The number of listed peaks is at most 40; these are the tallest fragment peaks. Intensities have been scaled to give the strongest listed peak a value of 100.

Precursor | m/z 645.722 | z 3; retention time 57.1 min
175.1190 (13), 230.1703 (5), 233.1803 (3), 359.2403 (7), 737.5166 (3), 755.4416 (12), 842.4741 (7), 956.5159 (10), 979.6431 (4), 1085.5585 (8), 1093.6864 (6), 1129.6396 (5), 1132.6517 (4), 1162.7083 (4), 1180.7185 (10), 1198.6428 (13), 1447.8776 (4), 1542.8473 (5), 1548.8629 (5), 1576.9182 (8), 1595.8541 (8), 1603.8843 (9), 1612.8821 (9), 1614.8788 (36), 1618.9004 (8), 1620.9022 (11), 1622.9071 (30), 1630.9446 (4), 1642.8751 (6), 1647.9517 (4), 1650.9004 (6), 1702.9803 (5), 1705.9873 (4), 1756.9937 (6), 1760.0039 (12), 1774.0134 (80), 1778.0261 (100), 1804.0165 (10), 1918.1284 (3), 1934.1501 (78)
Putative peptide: (tmtpro)-K(tmtpro)LENSPLGEALR (99%)
Chemical formula: C73[13C]14H149N19[15N]4O25 | Bond coverage: 9 of 11 | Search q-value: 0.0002 | Protein match: OCIA domain-containing protein 1 (Ociad1, Q5XIG4) | Residues: 104-115
Peak labels: 175.1190 y1; 359.2403 y3; 737.5166 b1; 755.4416 y7; 842.4741 y8; 956.5159 y9; 979.6431 b3; 1085.5585 y10; 1093.6864 b4; 1162.7083 b5-H2O; 1180.7185 b5; 1198.6428 y11; 1447.8776 b8; 1576.9182 b9; 1647.9517 b10

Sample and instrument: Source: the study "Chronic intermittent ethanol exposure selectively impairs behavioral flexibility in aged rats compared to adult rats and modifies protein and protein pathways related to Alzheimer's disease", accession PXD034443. Material from Rattus norvegicus was analysed. The sample: material: hippocampus; time: aged (70 weeks old at start); tmt mix: ethanol gavage and water gavage rats; fraction: 9. Proteins were digested with trypsin. Tandem mass spectra were obtained on Q Exactive HF.